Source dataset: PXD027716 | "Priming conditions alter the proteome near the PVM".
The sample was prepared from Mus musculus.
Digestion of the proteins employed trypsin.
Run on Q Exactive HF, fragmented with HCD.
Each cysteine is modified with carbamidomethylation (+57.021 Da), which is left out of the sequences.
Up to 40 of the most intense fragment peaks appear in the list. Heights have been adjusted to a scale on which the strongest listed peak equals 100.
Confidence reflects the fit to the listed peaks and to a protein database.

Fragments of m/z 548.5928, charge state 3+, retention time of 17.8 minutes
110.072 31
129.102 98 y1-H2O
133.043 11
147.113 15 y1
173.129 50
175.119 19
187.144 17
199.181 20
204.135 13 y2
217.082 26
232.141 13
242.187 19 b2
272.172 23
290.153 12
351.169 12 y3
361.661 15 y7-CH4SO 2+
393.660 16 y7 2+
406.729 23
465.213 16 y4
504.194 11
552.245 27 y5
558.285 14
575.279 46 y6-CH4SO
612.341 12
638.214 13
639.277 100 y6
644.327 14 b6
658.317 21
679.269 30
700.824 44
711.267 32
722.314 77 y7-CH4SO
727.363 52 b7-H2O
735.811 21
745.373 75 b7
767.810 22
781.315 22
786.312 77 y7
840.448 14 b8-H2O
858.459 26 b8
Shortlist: {"LKSEGETIM[+15.9949]SSNM[+15.9949]GK": "confident, 99%"}
Modified residues: oxidation on M9 and oxidation on M13 | Chemical formula: C65H114N18O27S2 | Error: +1.4 ppm | Protein: Coatomer subunit delta (Arcn1, Q5XJY5) | Residues: 242-256 | Organism: Mus musculus | Neutral mass: 1642.757 Da | Order not fixed by the main ion series: L1-K2, S3-E6